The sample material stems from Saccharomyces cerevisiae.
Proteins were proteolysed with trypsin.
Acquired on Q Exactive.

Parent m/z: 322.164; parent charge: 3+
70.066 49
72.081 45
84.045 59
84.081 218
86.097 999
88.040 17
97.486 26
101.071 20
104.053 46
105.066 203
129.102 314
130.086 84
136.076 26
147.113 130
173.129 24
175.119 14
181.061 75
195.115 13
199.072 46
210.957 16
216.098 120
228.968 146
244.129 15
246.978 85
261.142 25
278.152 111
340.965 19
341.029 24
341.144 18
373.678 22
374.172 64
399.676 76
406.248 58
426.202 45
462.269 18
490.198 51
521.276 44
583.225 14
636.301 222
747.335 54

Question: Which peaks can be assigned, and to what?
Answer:
| m/z | ion |
|---|---|
| 147.113 | y1+ |
| 278.152 | y2+ |
| 406.248 | y3+ |
| 521.276 | y4+ |
| 261.142 | y4++ |
| 636.301 | y5+ |
| 426.202 | y7++ |
| 129.102 | y1-H2O+ |
| 130.086 | y1-NH3+ |
| 195.115 | y3-NH3++ |
| 747.335 | y6-NH3+ |
| 373.678 | y6-H2O++ |
| 374.172 | y6-NH3++ |
| 173.129 | a2+ |
| 216.098 | internal SQ |
| 244.129 | internal DK |
| 490.198 | internal DDKM |
| 84.045 | imm(Q-NH3) |
| 84.081 | imm(K-NH3) |
| 86.097 | imm(L/I) |
| 88.040 | imm(D) |
| 101.071 | imm(Q) |
| 104.053 | imm(M) |

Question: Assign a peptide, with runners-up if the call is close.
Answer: LSQDDKMK
Probability: 99%
Other possibilities: none close

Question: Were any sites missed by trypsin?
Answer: Missed after K6; count 1.

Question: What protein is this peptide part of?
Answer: Elongation factor 1-gamma 1 (CAM1, P29547), residues 73 to 80.